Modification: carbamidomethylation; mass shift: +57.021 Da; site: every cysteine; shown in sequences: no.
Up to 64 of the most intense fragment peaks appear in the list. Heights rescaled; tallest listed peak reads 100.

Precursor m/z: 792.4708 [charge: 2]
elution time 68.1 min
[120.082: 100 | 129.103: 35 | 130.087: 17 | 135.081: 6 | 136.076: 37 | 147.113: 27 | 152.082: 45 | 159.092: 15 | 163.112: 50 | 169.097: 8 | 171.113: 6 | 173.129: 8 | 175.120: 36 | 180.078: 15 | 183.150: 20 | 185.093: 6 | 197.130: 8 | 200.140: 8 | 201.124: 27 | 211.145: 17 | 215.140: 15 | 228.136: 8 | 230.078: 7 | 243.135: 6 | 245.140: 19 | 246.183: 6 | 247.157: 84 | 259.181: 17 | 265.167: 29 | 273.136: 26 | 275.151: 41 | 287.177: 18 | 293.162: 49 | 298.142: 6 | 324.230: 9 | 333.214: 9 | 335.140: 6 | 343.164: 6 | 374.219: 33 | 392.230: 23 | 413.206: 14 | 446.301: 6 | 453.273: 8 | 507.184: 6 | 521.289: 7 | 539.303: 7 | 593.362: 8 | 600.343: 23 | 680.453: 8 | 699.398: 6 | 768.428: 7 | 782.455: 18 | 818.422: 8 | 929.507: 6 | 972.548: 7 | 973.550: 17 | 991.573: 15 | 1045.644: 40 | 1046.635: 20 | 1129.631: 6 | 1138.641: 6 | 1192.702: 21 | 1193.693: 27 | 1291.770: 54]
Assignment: (ac)-HLVFPLLEFLSVK (confidence 80%); else none of these (confidence 20%)
Fragment ions: imm. F 120.082; y(1)-18 129.103; y(1)-17 130.087; y(1) 147.113; a(1) 152.082; LS-28 internal 173.129; b(1) 180.078; PL-28 internal 183.150; LS internal 201.124; PL internal 211.145; LE-28 internal 215.140; LE internal 243.135; y(2) 246.183; a(2) 265.167; b(2)-18 275.151; b(2) 293.162; PLL internal 324.230; y(3) 333.214; b(3)-18 374.219; b(3) 392.230; y(4) 446.301; PLLE internal 453.273; b(4)-18 521.289; b(4) 539.303; y(5) 593.362; PLLEF internal 600.343; b(8)-18 973.550; b(8) 991.573; y(9) 1045.644; b(9) 1138.641; y(10) 1192.702; y(11) 1291.770

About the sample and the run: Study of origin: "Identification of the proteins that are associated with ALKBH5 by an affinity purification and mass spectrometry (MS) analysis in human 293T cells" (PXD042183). Derived from Homo sapiens. Sample details: strain: HEK293T; material: nuclear extract; genotype: overexpression of HA-tagged ALKBH5; treatment: anti-HA affinity purification (bait HA-ALKBH5); medium: DMEM with 10% fetal bovine serum; extract: anti-HA immunoprecipitate, in-gel. Peptides were generated by digestion with trypsin. The peptide ions were fragmented by HCD; the mass spectrometer was Q Exactive.